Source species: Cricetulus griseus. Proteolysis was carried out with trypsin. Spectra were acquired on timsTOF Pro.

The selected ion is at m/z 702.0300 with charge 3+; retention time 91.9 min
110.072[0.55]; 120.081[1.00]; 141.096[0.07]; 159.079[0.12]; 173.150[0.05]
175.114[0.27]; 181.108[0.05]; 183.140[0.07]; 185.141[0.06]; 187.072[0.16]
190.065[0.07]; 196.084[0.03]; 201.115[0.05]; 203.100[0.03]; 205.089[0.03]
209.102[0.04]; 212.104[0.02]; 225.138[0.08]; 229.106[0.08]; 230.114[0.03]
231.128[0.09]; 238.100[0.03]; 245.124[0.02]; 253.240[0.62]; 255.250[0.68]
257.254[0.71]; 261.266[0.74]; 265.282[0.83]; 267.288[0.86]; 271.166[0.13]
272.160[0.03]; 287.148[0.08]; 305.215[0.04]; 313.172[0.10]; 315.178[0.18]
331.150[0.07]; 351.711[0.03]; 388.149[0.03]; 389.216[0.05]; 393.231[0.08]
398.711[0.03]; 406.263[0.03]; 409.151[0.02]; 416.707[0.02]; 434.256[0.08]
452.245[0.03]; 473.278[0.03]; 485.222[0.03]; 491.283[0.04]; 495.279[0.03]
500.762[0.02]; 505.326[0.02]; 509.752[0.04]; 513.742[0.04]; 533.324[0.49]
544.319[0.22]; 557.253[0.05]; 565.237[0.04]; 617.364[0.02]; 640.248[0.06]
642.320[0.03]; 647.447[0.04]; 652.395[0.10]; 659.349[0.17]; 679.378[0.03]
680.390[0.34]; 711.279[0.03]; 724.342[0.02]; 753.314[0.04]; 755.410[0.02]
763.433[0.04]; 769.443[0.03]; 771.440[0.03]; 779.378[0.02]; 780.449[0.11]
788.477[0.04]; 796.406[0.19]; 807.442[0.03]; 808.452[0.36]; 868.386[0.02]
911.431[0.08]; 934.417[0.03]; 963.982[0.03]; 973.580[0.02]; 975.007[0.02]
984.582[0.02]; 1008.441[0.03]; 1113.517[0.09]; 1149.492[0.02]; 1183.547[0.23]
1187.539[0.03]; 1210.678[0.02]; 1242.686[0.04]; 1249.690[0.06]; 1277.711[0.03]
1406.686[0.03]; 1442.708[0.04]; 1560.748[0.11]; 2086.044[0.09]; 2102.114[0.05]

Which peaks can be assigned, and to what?
473.278: y4
544.319: y5
659.349: y6
796.406: y7
398.711: y7^2
911.431: y8
1183.547: y11
434.256: b1
533.324: b2
680.390: b3
808.452: b4
1560.748: b11
642.320: y6-NH3
779.378: y7-NH3
1008.441: y9-NH3
1406.686: y13-H2O
406.263: a1
505.326: a2
652.395: a3
272.160: internal IAS
389.216: internal FQI
110.072: H immonium
120.081: F immonium
305.215: cleaved tag

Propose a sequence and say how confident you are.
(+304.21)-EVFQIASNDHDAAINR, almost certain, 99%

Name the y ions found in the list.
y4, y5, y6, y7, y8 and y11.

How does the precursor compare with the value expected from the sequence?
The expected m/z is 702.0296, making the error +0.6 ppm.